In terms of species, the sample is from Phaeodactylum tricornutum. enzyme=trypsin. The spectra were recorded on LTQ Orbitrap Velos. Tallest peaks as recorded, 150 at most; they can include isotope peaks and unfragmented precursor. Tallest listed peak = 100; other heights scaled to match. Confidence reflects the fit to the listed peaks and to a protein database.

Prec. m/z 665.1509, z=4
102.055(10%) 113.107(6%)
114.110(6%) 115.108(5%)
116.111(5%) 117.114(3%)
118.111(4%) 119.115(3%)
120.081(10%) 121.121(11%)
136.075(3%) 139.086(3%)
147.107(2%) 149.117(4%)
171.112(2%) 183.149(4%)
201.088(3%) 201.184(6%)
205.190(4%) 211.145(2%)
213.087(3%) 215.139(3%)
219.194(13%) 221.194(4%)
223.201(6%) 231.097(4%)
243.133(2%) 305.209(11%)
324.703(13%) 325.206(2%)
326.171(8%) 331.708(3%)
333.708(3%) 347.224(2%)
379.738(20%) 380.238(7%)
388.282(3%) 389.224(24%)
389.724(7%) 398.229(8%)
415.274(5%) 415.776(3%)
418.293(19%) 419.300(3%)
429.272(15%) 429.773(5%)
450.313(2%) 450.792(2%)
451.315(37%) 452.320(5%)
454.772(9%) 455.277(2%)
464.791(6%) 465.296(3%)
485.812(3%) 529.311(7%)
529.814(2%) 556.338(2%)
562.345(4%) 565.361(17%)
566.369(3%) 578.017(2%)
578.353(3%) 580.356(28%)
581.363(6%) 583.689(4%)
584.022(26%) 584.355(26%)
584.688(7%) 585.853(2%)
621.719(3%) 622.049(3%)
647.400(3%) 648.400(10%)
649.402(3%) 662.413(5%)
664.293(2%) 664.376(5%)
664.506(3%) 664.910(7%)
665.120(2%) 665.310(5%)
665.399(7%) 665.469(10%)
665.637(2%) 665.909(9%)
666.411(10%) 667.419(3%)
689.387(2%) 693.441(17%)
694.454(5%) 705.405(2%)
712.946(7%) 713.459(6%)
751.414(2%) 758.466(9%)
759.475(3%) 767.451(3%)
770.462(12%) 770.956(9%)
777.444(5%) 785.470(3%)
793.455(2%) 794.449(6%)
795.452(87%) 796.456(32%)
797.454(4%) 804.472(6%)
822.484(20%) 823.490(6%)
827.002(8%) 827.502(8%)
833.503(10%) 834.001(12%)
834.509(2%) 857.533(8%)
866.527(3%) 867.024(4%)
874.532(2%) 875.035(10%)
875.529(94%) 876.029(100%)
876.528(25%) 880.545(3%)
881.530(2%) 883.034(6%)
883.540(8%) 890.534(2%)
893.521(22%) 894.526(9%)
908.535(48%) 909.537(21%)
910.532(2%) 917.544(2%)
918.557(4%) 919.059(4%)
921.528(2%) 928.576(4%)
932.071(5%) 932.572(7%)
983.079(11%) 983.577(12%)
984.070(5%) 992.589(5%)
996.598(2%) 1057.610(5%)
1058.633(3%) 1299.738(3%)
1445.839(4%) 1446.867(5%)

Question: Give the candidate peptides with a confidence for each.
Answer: (+304.21)-LFTELPLDK(+304.21)VAELEK(+304.21) - 99%

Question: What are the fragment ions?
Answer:
102.06 E immonium
113.11 reporter ion
114.11 reporter ion
115.11 reporter ion
116.11 reporter ion
117.11 reporter ion
118.11 reporter ion
119.12 reporter ion
121.12 reporter ion
171.11 internal VA
183.15 internal LP-CO
201.09 internal AE
211.15 internal LP
213.09 internal TE-H2O
215.14 internal EL-CO
231.10 internal TE
243.13 internal EL
305.21 tag ion
326.17 internal PLD
347.22 y3^2
418.29 b1
419.30 b1+i
451.32 y1
452.32 y1+i
562.35 y2-H2O
565.36 b2
566.37 b2+i
580.36 y2
581.36 y2+i
584.02 y10^3
584.36 y10^3+i
584.69 y10^3+2i
621.72 y11^3
622.05 y11^3+i
647.40 internal DK(+304.21)V
648.40 b3-H2O
649.40 b3-H2O+i
693.44 y3
712.95 y7^2
758.47 internal PLDK(+304.21)
759.48 internal PLDK(+304.21)+i
770.46 y8^2
777.44 b4-H2O
795.45 b4
796.46 b4+i
797.45 b4+2i
804.47 y4-H2O
822.48 y4
823.49 y4+i
827.00 y9^2
827.50 y9^2+i
833.50 b9^2
834.00 b9^2+i
834.51 b9^2+2i
857.53 internal PLDK(+304.21)V
866.53 y10-H2O^2
867.02 y10-NH3^2
874.53 b10-NH3^2
875.53 y10^2
876.03 y10^2+i
876.53 y10^2+2i
880.55 a5
883.03 b10^2
883.54 b10^2+i
890.53 b5-H2O
893.52 y5
894.53 y5+i
908.54 b5
909.54 b5+i
918.56 b11^2
919.06 b11^2+i
928.58 internal PLDK(+304.21)VA
932.07 y11^2
932.57 y11^2+i
983.08 b12^2
983.58 b12^2+i
984.07 b12^2+2i
992.59 y6
996.60 y12^2

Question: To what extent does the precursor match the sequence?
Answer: The m/z calculates to 665.1528, so the error is -2.8 ppm.

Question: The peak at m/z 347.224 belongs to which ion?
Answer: The annotation at m/z 347.224 is y3^2, which stands for the last 3 residues (LEK), charge 2+.